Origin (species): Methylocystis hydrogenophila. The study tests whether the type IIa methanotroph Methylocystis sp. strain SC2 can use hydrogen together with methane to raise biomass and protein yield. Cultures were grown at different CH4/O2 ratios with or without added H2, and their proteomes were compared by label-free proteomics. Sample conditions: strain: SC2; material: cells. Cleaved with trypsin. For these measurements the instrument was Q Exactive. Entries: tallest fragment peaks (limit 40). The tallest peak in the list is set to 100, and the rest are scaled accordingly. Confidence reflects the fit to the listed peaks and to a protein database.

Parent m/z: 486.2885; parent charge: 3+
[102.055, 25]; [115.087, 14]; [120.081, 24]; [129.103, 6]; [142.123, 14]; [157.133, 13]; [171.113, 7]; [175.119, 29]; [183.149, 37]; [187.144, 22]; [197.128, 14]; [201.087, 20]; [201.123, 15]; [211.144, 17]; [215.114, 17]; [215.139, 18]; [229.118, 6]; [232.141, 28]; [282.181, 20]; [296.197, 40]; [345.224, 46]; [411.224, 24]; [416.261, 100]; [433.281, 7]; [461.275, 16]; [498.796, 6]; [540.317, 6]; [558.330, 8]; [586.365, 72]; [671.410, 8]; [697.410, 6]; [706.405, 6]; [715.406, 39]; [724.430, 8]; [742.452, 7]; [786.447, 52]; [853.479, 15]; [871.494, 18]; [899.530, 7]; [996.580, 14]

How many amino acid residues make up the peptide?
A total of 14 residues.

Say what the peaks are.
175.12 -> y1; 232.14 -> y2; 345.22 -> y3; 416.26 -> y4; 586.37 -> y6; 715.41 -> y7; 786.45 -> y8; 899.53 -> y9; 996.58 -> y10; 498.80 -> y10^2; 215.14 -> b2; 461.28 -> b4; 558.33 -> b5; 671.41 -> b6; 742.45 -> b7; 871.49 -> b8; 215.11 -> y2-NH3; 197.13 -> b2-H2O; 296.20 -> b3-H2O; 540.32 -> b5-H2O; 724.43 -> b7-H2O; 853.48 -> b8-H2O; 187.14 -> a2; 433.28 -> a4; 171.11 -> VA internal; 183.15 -> PI-CO internal; 201.09 -> AE internal; 201.12 -> TV internal; 211.14 -> PI internal; 229.12 -> EV internal; 282.18 -> PIA internal; 411.22 -> PIAE internal; 102.06 -> imm E; 120.08 -> imm F

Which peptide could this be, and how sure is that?
LTVFPIAEVAAIGR [99%]

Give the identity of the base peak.
The peak at m/z 416.261 is assigned to y4, which represents the last 4 residues (AIGR), charge 1+.

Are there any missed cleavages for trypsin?
Count: 0.

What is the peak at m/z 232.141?
Identity of m/z 232.141: y2 - the last 2 residues (GR), charge 1+.

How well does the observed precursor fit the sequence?
By calculation the m/z is 486.2889, which means an error of -0.9 ppm.